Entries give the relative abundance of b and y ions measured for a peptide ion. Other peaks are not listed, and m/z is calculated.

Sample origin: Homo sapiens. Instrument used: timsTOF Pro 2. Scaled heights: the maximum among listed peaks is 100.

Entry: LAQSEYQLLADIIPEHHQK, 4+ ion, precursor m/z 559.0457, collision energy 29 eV
594.312 100 y10^2
692.325 74 b6
775.385 63 y6
820.384 47 b7
888.469 55 y7
1117.589 43 b10

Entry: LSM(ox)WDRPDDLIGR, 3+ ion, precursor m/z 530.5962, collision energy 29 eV
345.224 18 y3
348.159 1 b3
393.211 23 y7^2
458.309 43 y4
471.262 53 y8^2
509.227 16 b8^2
528.775 45 y9^2
573.336 22 y5
621.815 100 y10^2
623.282 10 b10^2
688.362 11 y6
695.333 44 y11^2
708.335 33 b12^2
738.849 82 y12^2
785.415 43 y7
805.366 13 b6
1056.543 11 y9
1132.473 4 b9

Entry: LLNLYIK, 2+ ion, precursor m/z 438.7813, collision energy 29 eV
260.197 52 y2
341.218 100 b3
423.260 77 y3
454.302 15 b4
536.344 48 y4
650.387 85 y5
763.471 64 y6

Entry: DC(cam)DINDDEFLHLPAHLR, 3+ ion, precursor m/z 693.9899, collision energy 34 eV
276.065 62 b2
391.092 80 b3
425.262 53 y3
496.299 65 y4
593.352 64 y5
706.436 44 y6
788.897 76 y13^2
843.495 41 y7
845.439 85 y14^2
902.952 100 y15^2
956.579 30 y8
1232.690 45 y10

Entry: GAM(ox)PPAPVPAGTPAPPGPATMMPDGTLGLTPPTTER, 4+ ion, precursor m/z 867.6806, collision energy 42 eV
276.101 22 b3
304.162 23 y2
350.685 30 y6^2
470.207 22 b5
506.257 13 y4
541.244 33 b6
603.310 29 y5
700.362 100 y6
727.878 35 y14^2
737.365 31 b8
801.410 39 y7
834.418 22 b9
905.455 23 b10
914.494 13 y8
962.476 26 b11
971.516 47 y9
1063.524 21 b12
1070.524 20 y21^2
1084.600 17 y10
1119.051 20 y22^2
1231.614 13 b14
1242.669 28 y12
1357.696 10 y13
1454.749 14 y14

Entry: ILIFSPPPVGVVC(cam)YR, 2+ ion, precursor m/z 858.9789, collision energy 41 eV
340.259 100 b3
487.328 91 b4
498.213 50 y3
574.360 87 b5
1143.598 82 y10
1230.630 30 y11
1490.782 53 y13

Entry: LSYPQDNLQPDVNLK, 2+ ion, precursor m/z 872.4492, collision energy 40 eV
374.240 60 y3
461.239 42 b4
473.308 49 y4
588.335 29 y5
589.298 54 b5
685.388 74 y6
704.325 37 b6
813.446 49 y7
818.368 39 b7
926.531 21 y8
931.452 100 b8
1040.573 30 y9
1059.510 18 b9
1155.600 61 y10
1380.712 24 y12

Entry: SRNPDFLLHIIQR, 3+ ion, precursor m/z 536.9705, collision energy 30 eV
333.706 52 y5^2
358.183 43 b3
390.248 41 y6^2
416.262 58 y3
472.253 44 b8^2
520.324 54 y8^2
529.346 100 y4
540.783 59 b9^2
570.263 82 b5
597.325 27 b10^2
626.364 70 y10^2
666.405 73 y5
717.331 34 b6
779.489 50 y6
830.416 29 b7
892.573 15 y7
943.500 73 b8
1080.558 34 b9

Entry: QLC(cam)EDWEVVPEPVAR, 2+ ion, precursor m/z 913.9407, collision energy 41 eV
571.320 14 y5
646.250 27 b5
668.373 100 y6
767.441 27 y7
832.329 39 b6
866.509 26 y8
995.552 22 y9
1060.440 20 b8
1159.509 26 b9
1181.631 25 y10
1296.658 34 y11

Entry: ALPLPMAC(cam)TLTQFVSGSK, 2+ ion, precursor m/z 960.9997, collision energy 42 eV
234.145 45 y2
282.181 55 b3
378.198 48 y4
395.265 56 b4
623.359 66 b6
624.335 100 y6
752.394 30 y7
853.441 37 y8
854.426 49 b8
1068.558 61 b10

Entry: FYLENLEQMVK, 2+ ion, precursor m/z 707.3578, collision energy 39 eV
246.181 100 y2
311.139 76 b2
377.222 71 y3
424.223 89 b3
505.280 66 y4
553.266 62 b4
634.323 88 y5
667.309 69 b5
747.407 62 y6
780.393 29 b6
861.450 52 y7
990.492 78 y8
1103.577 38 y9
1168.534 31 b9
1266.640 42 y10
1267.603 53 b10

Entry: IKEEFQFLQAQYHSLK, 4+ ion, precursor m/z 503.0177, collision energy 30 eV
371.229 77 b3
484.288 79 y4
487.756 49 y8^2
544.298 66 y9^2
647.340 55 b5
647.351 62 y5
681.856 96 b11^2
681.862 67 y11^2
775.410 59 y6
846.447 100 y7
875.433 57 b14^2
974.505 38 y8

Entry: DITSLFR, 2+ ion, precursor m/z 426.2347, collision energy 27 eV
229.118 12 b2
322.187 17 y2
417.198 29 b4
522.303 77 y4
623.351 100 y5